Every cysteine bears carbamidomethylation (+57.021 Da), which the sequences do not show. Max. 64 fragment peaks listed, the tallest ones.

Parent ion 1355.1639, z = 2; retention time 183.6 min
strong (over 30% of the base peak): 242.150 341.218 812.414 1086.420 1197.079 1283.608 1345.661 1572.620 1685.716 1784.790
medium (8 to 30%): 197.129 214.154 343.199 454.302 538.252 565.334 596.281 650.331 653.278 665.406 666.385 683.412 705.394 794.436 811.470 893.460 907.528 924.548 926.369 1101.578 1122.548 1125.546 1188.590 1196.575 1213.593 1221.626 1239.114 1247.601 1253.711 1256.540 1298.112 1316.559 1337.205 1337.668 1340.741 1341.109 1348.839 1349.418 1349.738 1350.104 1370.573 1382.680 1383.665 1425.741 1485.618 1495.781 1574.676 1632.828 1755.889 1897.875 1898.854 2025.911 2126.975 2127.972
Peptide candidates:
1. QLVLQTGALVLSDNGICCIDEFDK isolated at M+1 (prob. 90%)
Chemical formula: C116H190N30O40S2
Calculated mass: 2707.3197 Da
Share of listed intensity explained: 51%
Bond coverage: 15 of 23
From protein: DNA replication licensing factor MCM4 (MCM4, P33991)
Organism: Homo sapiens
Neutral mass: 2708.313 Da (M+1 peak)
Stretches of unproven order: Q1-L2, G7-A8, G15-I16, C17-I19, E21-K24
Fragment matches: 1685.716 y(14), 341.218 b(3), 1572.620 y(13), 1086.420 y(8), 242.150 b(2), 1784.790 y(15), 1345.661 p-H2O++, 2127.972 y(19) 13C, 794.436 b(8)-NH3, 2025.911 y(18), 653.278 y(5), 1370.573 y(11), 924.548 b(9), 666.385 b(6)-NH3, 1897.875 y(16), 907.528 b(9)-NH3, 1256.540 y(10), 1485.618 y(12), 665.406 b(6)-H2O, 565.334 b(5)-NH3, 214.154 a(2), 343.199 int. LQT, 538.252 y(4), 811.470 b(8), 454.302 b(4), 683.412 b(6), 2126.975 y(19)

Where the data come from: Sample species: Homo sapiens. Sample details: material: cell lysate tryptic digest; method: 1D RP UHPLC-MS/MS, 240 min gradient. The digest was prepared with trypsin. Fragmentation = HCD.